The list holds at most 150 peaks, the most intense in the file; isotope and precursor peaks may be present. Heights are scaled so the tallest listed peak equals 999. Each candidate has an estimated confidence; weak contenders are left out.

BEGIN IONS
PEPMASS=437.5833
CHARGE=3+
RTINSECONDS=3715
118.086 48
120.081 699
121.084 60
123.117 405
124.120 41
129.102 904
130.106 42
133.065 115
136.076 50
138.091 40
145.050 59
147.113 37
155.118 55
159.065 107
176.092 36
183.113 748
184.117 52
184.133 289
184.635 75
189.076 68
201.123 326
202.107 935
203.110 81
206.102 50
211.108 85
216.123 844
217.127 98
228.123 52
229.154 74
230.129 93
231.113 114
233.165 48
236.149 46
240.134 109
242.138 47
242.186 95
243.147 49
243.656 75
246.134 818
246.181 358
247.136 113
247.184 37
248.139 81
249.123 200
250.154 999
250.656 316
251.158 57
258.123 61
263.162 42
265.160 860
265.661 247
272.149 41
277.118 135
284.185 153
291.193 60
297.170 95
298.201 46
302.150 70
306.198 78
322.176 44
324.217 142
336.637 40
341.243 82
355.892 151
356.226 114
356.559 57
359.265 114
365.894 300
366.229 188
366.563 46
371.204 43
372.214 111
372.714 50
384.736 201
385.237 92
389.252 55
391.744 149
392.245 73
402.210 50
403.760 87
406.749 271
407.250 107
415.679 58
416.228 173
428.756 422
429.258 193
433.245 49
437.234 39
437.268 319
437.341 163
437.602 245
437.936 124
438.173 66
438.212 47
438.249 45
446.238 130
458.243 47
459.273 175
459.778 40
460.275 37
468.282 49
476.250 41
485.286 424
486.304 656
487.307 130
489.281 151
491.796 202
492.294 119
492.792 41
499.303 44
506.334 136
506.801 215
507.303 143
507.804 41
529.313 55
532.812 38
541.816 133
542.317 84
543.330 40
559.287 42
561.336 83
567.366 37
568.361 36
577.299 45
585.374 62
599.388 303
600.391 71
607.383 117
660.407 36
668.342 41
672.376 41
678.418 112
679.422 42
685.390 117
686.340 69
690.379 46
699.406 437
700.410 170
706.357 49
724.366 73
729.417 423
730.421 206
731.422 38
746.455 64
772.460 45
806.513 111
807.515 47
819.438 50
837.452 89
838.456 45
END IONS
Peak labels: y1 +V at 118.086, y2 +K at 246.181, y3 +I at 359.265, y4 +F at 506.334, y5 +T at 607.383, y6 +A at 678.418, y7 +K at 806.513, y7^2+ at 403.760, y8^2+ +E at 468.282, y9^2+ +F at 541.816, y2-17 at 229.154, y6-18 at 660.407, y8-18^2+ at 459.273, y9-18^2+ at 532.812, b2-18 at 211.108, a2 at 201.123, imm F at 120.081, imm F iso1 at 121.084, y2 iso1 at 247.184, y8-18^2+ iso1 at 459.778, y9^2+ iso1 at 542.317, y6 iso1 at 679.422, y7 iso1 at 807.515
Peptide candidates:
#1 EVFEKATFIKV 99%
Molecular formula: C63H99N13O17 | Theoretical neutral mass: 1309.7282 Da | Precursor mass error: -0.1 ppm | Matched intensity: 13% | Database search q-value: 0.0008 | Species: Homo sapiens | Neutral mass: 1309.728 Da | Order not fixed by the main ion series: E1-V2

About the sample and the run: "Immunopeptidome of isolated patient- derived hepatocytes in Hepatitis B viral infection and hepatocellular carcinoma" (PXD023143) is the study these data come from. Organism(s): Homo sapiens. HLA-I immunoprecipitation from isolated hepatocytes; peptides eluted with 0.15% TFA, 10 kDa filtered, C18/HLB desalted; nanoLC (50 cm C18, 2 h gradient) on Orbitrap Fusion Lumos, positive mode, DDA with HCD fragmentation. The peptides were measured without protease digestion. Spectra from Orbitrap Fusion Lumos, fragmentation method HCD.